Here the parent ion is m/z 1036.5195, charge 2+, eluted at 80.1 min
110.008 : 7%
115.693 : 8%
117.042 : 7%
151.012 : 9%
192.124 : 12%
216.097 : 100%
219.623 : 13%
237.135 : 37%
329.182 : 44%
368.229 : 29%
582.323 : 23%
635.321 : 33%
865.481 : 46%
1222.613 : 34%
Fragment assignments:
216.097 → b2
237.135 → internal VH
329.182 → b3
368.229 → y3
582.323 → y5
865.481 → y8
1222.613 → y11
Sequence: SQIYSTAVDNQPSVDVHVL
Conf.: fairly high
PTMs: none
Formula: C90H142N24O32
Matched intensity: 78%
Bonds covered: 6 of 18
Peptide ends: one end was not made by the enzyme

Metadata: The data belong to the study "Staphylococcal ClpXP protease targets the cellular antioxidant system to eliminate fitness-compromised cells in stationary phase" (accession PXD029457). The biological source of the sample is Staphylococcus aureus. Digestion of the proteins employed trypsin. Spectrometer: Orbitrap Fusion Lumos.